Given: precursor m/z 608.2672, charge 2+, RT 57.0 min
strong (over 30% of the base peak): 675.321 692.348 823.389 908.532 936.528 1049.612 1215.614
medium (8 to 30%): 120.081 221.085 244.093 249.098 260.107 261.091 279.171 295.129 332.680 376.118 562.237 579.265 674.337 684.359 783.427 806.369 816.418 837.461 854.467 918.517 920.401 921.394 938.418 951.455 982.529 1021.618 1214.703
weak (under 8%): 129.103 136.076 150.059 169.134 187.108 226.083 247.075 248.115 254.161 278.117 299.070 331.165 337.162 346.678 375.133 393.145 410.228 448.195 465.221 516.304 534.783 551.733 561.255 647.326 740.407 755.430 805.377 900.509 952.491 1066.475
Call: QHAQNIMDQM (confidence 0.99)
Precursor mass error: +2.2 ppm; Intensity explained: 39%; Backbone bonds with an ion: 7 of 9; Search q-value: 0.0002; Organism: Homo sapiens
Peak labels: y1 at 150.059, b2-H2O at 248.115, b2-NH3 at 249.098, y2-H2O at 260.107, y2-NH3 at 261.091, y2 at 278.117, b3 at 337.162, b6^2 at 346.678, y3-H2O at 375.133, y3-NH3 at 376.118, y3 at 393.145, b4-NH3 at 448.195, b4 at 465.221, b5-H2O at 561.255, b5-NH3 at 562.237, b5 at 579.265, b6-H2O at 674.337, b6-NH3 at 675.321, b6 at 692.348, b7-H2O at 805.377, b7-NH3 at 806.369, b7 at 823.389, b8-H2O at 920.401, b8-NH3 at 921.394, b8 at 938.418, b9 at 1066.475
Another precursor seems to contribute: RPKPSSSPVIF, charge 2, m/z 607.85; its peaks: b2 at 254.161, y2 at 279.171, b7 at 740.407, b8 at 837.461, b9 at 936.528, b10 at 1049.612

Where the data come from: The sample originates from Homo sapiens. Experimental condition: material: primary tumor tissue (colon); clinical group: colorectal adenocarcinoma; extract: HLA class I peptides (W6/32 immunoprecipitation). Proteolytic digestion was not part of the sample preparation. Which instrument? Orbitrap Ascend.